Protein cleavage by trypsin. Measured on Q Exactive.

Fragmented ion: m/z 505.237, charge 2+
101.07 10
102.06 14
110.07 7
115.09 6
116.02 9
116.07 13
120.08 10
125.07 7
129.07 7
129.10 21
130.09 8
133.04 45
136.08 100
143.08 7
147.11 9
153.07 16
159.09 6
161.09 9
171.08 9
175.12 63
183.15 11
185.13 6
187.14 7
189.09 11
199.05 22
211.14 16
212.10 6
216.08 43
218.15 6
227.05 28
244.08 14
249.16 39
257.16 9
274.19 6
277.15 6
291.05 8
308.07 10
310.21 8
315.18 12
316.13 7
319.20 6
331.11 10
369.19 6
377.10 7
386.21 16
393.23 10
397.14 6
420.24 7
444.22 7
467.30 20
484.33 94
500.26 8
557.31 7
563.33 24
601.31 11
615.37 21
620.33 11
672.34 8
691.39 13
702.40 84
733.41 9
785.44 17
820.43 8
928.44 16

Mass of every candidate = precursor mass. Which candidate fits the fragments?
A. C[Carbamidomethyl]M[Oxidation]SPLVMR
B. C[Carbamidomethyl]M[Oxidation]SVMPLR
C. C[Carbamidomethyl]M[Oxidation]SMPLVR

Option C: C[Carbamidomethyl]M[Oxidation]SMPLVR. Matched b and y fragment ions: 4 for A, 4 for B and 6 for C.

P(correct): 99%
Identified fragments:
mz,ion
133.04,a1
175.12,y1
244.08,b2-CH4SO
257.16,y2-NH3
274.19,y2
308.07,b2
310.21,internal-PLV
316.13,internal-SMP
331.11,b3-CH4SO
377.10,b3-H2O
467.30,y4-NH3
484.33,y4
615.37,y5
702.40,y6
785.44,y7-CH4SO
Probably co-isolated: YLIAETTAK [z=2] - y1 147.11, y2 218.15, b2 277.15, y3 319.20, y4 420.24, y6 620.33, y7 733.41